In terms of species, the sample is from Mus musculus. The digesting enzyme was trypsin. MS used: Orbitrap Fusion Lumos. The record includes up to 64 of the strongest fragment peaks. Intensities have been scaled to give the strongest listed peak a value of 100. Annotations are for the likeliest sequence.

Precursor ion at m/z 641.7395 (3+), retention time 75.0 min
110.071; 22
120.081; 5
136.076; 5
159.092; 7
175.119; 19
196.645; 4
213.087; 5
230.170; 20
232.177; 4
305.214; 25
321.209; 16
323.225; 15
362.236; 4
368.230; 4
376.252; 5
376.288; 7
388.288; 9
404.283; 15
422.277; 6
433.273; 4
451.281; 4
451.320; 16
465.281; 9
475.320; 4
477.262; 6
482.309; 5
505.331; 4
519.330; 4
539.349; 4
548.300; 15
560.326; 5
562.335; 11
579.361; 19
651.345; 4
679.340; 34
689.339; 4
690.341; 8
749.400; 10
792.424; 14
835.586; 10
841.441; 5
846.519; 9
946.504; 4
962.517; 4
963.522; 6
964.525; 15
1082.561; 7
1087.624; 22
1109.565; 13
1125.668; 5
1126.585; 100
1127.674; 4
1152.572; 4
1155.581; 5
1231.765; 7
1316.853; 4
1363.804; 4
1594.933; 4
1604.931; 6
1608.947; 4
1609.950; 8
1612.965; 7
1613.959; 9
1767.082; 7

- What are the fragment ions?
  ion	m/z
y1	175.119
y4	482.309
y5	579.361
y8	846.519
y11	1087.624
b1	404.283
b5++	539.349
b7	1231.765
y3-NH3	368.230
y4-NH3	465.281
y5-NH3	562.335
a1	376.288
tag ion	305.214

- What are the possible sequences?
  1) (+304.21)-VK(+304.21)PGSPGLPPPLR	firm

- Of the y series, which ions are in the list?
  y1, y4, y5, y8 and y11.

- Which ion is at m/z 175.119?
  m/z 175.119 is identified as y1, representing the last residue (R), charge 1+.

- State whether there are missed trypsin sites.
  Count: 0.